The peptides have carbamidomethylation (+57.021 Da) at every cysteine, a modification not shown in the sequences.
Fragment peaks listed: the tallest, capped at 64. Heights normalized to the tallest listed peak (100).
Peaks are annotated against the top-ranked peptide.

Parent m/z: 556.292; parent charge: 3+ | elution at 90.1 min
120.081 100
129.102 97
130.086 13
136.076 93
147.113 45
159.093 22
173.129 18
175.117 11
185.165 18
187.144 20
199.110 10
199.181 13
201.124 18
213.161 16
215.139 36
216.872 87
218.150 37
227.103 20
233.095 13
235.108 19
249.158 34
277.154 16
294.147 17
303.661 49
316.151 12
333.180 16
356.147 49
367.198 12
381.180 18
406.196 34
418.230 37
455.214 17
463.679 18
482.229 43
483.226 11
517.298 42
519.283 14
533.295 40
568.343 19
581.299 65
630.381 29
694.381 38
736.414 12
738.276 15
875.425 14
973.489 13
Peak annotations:
y1 147.113
y2 294.147
y3 381.180
y4 482.229
y5 581.299
y6 694.381
b2 277.154
b3 406.196
b4 519.283
b8 973.489
y1-H2O 129.102
y1-NH3 130.086
y4-CH4SO 418.230
y5-CH4SO 517.298
y6-CH4SO 630.381
a2 249.158
int. PEE 356.147
int. PEEV 455.214
Y immonium 136.076
Candidates, best first:
- YLELPEEVLVTSM[Oxidation]K (high)
Modifications: oxidation on M13; Monoisotopic mass: 1665.8535 Da; Share of listed intensity explained: 51%; Cleavages seen: 9 of 13; Source protein: Glycine--tRNA ligase beta subunit (glyS, Q8CWY5); Residues: 265-278; Precursor neutral mass: 1665.854 Da

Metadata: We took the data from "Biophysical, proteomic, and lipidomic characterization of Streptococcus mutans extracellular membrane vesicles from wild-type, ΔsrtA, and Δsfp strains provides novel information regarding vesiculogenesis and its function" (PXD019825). The sample originates from Streptococcus mutans serotype C. Sample conditions: material: cytoplasmic membrane; medium: Terleckyj defined medium; genotype: wild type. Peptides were generated by digestion with trypsin. The peptides were measured on Q Exactive HF.